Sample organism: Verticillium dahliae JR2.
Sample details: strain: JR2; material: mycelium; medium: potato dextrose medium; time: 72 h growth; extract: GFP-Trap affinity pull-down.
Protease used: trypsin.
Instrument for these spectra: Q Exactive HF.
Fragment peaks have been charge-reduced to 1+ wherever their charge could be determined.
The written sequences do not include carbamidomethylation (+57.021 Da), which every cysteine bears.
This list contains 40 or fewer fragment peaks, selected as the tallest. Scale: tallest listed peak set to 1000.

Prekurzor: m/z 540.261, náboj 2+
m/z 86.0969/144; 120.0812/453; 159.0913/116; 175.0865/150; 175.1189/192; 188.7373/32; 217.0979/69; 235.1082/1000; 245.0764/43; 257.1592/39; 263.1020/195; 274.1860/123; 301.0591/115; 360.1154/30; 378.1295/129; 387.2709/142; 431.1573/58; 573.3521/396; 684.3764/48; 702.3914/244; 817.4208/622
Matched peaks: y1+ (175.1189); y2+ (274.1860); y3+ (387.2709); y4+ (573.3521); y5+ (702.3914); y6+ (817.4208); b2+ (263.1020); b3+ (378.1295); y2-NH3+ (257.1592); y5-H2O+ (684.3764); b3-H2O+ (360.1154); a2+ (235.1082); internal DE (245.0764); internal DEW (431.1573); L/I immonium (86.0969); F immonium (120.0812); W immonium (159.0913)
Assignment: DFDEWIVR - firm, 99%
Modified residues: none
Molecular formula: C50H70N12O15
Share of listed intensity explained: 92%
Neutral mass: 1078.507 Da